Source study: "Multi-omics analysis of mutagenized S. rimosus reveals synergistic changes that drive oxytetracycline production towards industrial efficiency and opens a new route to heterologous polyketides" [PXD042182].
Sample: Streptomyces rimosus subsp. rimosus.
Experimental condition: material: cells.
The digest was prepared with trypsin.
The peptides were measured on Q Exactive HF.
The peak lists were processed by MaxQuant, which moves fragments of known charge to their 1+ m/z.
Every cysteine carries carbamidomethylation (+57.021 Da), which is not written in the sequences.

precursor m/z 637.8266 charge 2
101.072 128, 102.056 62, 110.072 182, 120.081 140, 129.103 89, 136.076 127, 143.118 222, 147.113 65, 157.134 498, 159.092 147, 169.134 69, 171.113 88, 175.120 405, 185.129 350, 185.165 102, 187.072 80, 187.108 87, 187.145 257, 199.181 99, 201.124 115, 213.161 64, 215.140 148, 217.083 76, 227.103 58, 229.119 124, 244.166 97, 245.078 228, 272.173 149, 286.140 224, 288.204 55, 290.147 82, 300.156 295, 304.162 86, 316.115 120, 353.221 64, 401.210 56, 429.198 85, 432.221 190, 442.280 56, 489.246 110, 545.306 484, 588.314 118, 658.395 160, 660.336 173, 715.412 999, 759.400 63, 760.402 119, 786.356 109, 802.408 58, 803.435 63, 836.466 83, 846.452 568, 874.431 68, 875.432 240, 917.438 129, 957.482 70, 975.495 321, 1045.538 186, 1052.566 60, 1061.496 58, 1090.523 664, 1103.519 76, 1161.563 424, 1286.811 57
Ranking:
* LAALM(+15.99)SAEAPER (fairly confident)
PTMs: oxidation on M5; Chemical formula: C53H91N15O19S; Share of listed intensity explained: 24%; Protein's organism: Streptomyces rimosus; Residues the ladder does not order: A3-A9
Annotation:
1090.523 y10
157.134 a2
1161.563 y11
175.120 y1
185.129 b2
304.162 y2
874.431 b9
102.056 imm(E)
401.210 y3